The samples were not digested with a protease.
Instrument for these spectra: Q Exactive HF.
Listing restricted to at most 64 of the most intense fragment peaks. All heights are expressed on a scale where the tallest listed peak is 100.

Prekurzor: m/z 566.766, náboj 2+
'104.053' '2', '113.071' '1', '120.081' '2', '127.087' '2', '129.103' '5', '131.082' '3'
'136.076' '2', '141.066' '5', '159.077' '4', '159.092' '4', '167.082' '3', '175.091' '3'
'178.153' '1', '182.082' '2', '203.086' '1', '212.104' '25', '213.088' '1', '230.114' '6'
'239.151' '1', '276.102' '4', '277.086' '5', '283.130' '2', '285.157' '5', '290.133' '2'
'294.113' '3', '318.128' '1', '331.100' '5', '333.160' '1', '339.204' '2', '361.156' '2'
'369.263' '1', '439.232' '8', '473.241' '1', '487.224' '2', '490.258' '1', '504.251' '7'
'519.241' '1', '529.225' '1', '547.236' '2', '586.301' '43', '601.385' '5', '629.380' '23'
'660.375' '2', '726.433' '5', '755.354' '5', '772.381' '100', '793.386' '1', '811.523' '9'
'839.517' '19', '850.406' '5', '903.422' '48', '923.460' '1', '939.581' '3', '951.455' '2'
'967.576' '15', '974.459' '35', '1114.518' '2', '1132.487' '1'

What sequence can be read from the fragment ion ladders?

Converting the precursor at m/z 566.766 (2+) to neutral mass gives 1131.517 Da.

y series, read from the C-terminus, starting from water plus a proton (19.018):
y1 182.082: +163.064 = Y
y2 283.130: +101.048 = T
y3 439.232: +156.102 = R
y4 586.301: +147.069 = F
y5 772.381: +186.080 = W
y6 903.422: +131.041 = M
y7 974.459: +71.037 = A
MH+ - last y ion: 158.07 = tentatively A + S, or G + T, order unknown

The b series is read from the N-terminus and starts from a proton (1.007):
b2 159.077: +158.070 = tentatively A + S, or G + T, order unknown
b3 230.114: +71.037 = A
b4 361.156: +131.042 = M
b5 547.236: +186.080 = W
b7 850.406: +303.170 = tentatively F + R, order unknown
b8 951.455: +101.049 = T
Step from the last b ion to MH+ less water: 163.06 = Y

What the steps support is <gap 158.070>AMWFRTY; they leave the rest open.

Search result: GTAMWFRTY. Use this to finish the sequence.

The gap of 158.070 is GT, calculated 158.069.
The whole peptide comes to 1131.517 Da, against 1131.517 measured.

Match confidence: 0.99
Annotated peaks: 182.082 [y_1], 283.130 [y_2], 439.232 [y_3], 586.301 [y_4], 772.381 [y_5], 903.422 [y_6], 974.459 [y_7], 159.077 [b_2], 230.114 [b_3], 361.156 [b_4], 547.236 [b_5], 850.406 [b_7], 951.455 [b_8], 755.354 [y_5-NH3], 141.066 [b_2-H2O], 212.104 [b_3-H2O], 529.225 [b_5-H2O], 131.082 [a_2], 333.160 [a_4], 519.241 [a_5], 923.460 [a_8], 175.091 [AM-CO internal], 203.086 [AM internal], 290.133 [MW-CO internal], 318.128 [MW internal], 490.258 [WFR internal], 104.053 [M immonium], 120.081 [F immonium], 136.076 [Y immonium], 159.092 [W immonium]
Further peaks fit a co-eluting peptide: VRLPYPLQM[Oxidation]/2 at m/z 566.81, with 294.113 [y_2], 369.263 [b_3], 504.251 [y_4], 629.380 [b_5], 726.433 [b_6], 839.517 [b_7], 967.576 [b_8]